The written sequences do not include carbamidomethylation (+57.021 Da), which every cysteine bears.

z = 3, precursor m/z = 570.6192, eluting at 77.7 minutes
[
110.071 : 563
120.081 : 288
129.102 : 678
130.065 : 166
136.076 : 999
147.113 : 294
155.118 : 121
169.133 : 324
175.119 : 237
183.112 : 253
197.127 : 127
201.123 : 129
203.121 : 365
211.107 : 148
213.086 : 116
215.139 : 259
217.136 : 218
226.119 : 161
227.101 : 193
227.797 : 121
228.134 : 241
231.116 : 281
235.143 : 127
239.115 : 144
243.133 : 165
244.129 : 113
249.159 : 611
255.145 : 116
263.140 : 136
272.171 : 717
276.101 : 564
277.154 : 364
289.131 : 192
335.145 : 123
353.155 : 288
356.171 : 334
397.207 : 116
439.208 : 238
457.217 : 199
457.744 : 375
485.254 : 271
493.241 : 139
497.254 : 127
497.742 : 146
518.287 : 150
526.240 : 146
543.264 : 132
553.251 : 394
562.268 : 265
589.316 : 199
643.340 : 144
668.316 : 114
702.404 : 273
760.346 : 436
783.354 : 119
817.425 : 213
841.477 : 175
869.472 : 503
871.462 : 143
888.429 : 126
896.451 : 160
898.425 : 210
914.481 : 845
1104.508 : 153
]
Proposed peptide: IYVMVTDKPVCKPC (moderate)
Peak labels:
m/z 276.101: y2+
m/z 760.346: y6+
m/z 1104.508: y9+
m/z 277.154: b2+
m/z 249.159: a2+
m/z 485.254: int. KPVC
m/z 136.076: immonium Y

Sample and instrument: Origin (species): Mus musculus. Protease used: trypsin. Note that the data were acquired on Orbitrap Exploris 480 with HCD fragmentation.